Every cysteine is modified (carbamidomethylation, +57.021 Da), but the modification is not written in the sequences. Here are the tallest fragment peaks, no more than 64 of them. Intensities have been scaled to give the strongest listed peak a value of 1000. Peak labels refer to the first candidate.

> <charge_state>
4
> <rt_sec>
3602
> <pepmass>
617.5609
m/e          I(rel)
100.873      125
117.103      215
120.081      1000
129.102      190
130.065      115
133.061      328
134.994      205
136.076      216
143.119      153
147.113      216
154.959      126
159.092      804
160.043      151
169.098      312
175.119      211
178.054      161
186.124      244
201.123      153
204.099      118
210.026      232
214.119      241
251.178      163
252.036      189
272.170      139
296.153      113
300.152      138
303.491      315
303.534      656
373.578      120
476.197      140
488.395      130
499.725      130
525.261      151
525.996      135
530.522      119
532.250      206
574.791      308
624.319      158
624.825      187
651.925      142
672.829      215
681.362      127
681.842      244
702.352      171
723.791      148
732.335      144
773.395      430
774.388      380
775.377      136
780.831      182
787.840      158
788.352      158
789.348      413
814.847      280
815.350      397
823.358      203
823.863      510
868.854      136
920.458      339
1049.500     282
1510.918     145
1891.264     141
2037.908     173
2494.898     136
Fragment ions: 120.081 [Imm-F]; 136.076 [Imm-Y]; 159.092 [Imm-W]; 175.119 [y1]; 525.261 [y8(2+)]; 532.250 [b4]; 574.791 [y9(2+)]; 624.319 [y10(2+)]; 624.825 [y10(2+) M+1]; 672.829 [y11-17(2+)]; 702.352 [b6]; 773.395 [b7]; 774.388 [y12(2+)]; 920.458 [b8]; 1049.500 [y8]
Assignment: RPDYIGAFWNVVNW[Dioxidation]EEVGKR [outside chance]
Measured neutral mass: 2466.214 Da

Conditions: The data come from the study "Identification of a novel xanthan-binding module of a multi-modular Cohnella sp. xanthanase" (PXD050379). Species sampled: Cohnella sp. Experimental condition: strain: 56 VKM B-36720; genome: JAZDQE000000000; material: culture supernatant (secretome); extract: in-gel tryptic digest. Proteins were digested with trypsin. These are HCD spectra acquired on Q Exactive HF.